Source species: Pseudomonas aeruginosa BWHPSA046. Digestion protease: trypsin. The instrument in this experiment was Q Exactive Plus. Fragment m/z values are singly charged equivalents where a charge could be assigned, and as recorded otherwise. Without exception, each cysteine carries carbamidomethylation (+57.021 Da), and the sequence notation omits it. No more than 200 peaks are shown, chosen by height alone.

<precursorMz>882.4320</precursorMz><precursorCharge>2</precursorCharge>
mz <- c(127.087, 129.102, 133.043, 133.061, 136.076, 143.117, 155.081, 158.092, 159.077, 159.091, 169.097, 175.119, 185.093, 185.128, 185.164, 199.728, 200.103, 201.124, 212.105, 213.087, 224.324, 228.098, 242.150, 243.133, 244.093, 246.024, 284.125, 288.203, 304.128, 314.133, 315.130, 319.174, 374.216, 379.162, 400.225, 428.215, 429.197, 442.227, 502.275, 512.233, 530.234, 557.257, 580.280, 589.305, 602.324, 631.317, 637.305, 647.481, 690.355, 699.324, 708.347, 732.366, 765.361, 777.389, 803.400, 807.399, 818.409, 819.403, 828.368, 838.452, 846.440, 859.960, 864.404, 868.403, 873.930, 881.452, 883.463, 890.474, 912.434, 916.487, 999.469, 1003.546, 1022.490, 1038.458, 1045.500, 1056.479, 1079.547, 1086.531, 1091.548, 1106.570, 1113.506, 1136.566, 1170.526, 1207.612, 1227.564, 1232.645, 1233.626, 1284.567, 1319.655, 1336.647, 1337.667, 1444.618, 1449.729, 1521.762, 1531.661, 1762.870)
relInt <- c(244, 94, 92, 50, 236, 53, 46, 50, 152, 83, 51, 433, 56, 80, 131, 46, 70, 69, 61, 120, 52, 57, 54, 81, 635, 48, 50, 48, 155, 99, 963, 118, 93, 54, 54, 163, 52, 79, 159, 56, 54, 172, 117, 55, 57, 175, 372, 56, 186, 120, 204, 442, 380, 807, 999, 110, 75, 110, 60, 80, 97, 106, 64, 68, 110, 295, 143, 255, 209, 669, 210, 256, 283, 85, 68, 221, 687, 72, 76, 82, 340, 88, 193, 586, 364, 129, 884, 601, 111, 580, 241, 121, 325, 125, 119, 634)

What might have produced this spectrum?
DQALEQYLATEQAQR (prob. 0.99)

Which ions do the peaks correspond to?
| m/z | ion |
|---|---|
| 136.076 | Imm-Y |
| 158.092 | y1-NH3 |
| 175.119 | y1 |
| 244.093 | b2 |
| 315.130 | b3 |
| 374.216 | y3 |
| 428.215 | b4 |
| 442.227 | internal QALE |
| 502.275 | y4 |
| 557.257 | b5 |
| 631.317 | y5 |
| 732.366 | y6 |
| 803.400 | y7 |
| 873.930 | parent-NH3(2+) |
| 916.487 | y8 |
| 1079.547 | y9 |
| 1207.612 | y10 |
| 1336.647 | y11 |
| 1449.729 | y12 |